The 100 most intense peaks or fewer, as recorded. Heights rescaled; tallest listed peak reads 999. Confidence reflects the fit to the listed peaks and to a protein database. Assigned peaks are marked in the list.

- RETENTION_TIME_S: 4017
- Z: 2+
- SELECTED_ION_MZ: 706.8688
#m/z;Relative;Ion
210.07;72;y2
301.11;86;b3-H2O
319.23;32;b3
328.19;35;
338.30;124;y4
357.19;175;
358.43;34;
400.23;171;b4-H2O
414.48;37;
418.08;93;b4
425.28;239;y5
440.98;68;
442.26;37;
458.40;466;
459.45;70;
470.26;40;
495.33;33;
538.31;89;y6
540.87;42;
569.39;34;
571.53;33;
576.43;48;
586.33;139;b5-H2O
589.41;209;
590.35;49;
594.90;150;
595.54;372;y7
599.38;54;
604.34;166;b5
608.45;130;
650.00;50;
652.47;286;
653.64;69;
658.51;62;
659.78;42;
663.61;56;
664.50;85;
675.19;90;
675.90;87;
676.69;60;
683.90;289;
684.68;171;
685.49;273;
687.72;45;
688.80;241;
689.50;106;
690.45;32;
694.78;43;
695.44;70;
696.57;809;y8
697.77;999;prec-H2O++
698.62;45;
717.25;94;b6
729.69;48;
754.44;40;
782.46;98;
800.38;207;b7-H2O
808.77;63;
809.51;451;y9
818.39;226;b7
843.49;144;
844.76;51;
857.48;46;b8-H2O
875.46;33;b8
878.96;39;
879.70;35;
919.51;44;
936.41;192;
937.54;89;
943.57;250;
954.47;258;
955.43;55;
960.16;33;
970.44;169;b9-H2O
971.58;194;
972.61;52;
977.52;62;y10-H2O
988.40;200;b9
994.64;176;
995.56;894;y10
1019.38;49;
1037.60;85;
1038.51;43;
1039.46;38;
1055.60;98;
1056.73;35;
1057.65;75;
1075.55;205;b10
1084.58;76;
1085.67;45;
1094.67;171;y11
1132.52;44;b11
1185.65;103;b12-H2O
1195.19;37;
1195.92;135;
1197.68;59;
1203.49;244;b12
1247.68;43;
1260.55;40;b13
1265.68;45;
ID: GC[Carbamidomethyl]TVWLTGLSGAGK[Label:13C(6)]
How sure: 99%
Calculated monoisotopic mass: 1411.7225 Da | Precursor mass error: +0.4 ppm | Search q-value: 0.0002 | Residues the ladder does not order: G1-T3

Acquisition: Source species: Mus musculus. Protease: trypsin. The spectra were recorded on LTQ Orbitrap. Expect fragment mass errors of up to 0.5 m/z.